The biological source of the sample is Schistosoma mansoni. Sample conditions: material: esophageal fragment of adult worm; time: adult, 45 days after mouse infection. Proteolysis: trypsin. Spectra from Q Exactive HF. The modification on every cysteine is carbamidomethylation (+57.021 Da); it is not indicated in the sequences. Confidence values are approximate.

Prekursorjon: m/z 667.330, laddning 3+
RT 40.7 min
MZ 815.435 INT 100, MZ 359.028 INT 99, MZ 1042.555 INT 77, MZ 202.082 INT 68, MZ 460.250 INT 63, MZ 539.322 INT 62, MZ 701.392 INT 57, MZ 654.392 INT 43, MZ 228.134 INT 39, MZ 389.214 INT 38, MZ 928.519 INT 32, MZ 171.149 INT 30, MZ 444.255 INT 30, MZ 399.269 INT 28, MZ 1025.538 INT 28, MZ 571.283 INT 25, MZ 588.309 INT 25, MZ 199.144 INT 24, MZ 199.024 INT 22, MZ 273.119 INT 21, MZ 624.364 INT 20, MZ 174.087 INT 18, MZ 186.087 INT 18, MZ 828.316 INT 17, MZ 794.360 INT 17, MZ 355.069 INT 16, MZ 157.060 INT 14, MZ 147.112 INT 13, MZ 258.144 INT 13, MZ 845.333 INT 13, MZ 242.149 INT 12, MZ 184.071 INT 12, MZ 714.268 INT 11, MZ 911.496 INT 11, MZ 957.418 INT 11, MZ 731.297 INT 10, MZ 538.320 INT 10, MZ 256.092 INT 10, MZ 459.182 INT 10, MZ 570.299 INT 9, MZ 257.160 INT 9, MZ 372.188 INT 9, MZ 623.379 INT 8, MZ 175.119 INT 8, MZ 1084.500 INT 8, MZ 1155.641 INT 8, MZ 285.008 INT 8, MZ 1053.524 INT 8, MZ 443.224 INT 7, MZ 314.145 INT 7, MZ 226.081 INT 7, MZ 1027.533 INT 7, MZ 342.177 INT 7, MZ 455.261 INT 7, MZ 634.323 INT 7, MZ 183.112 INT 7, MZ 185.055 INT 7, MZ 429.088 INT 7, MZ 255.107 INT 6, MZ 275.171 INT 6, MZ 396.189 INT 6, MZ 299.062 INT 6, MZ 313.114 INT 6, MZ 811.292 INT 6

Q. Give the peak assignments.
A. y7 (815.435); y9 (1042.555); b2 (202.082); y4 (460.250); y6 (701.392); int NI (228.134); y3 (389.214); y8 (928.519); y9-NH3 (1025.538); y5-NH3 (571.283); y5 (588.309); b3 (273.119); a2 (174.087); int NA (186.087); b9-NH3 (828.316); y1 (147.112); y2-NH3 (258.144); b9 (845.333); int LQ (242.149); b2-H2O (184.071); b8-NH3 (714.268); y8-NH3 (911.496); b8 (731.297); b3-NH3 (256.092); b5 (459.182); y2-H2O (257.160); y3-NH3 (372.188); y10 (1155.641); y4-NH3 (443.224); int QAN (314.145); int NIN (342.177); int NINL (455.261); b2-NH3 (185.055); b3-H2O (255.107); y2 (275.171); b4-NH3 (313.114)

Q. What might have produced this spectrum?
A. NSAGESNANINLNLQANQK [confident, 99%]

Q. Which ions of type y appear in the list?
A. y1, y2, y3, y4, y5, y6, y7, y8, y9 and y10.

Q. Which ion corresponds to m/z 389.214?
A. The annotation at m/z 389.214 is y3, which stands for the last 3 residues (NQK), charge 1+.

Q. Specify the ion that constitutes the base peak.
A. The peak at m/z 815.435 is y7: the last 7 residues (NLQANQK), charge 1+.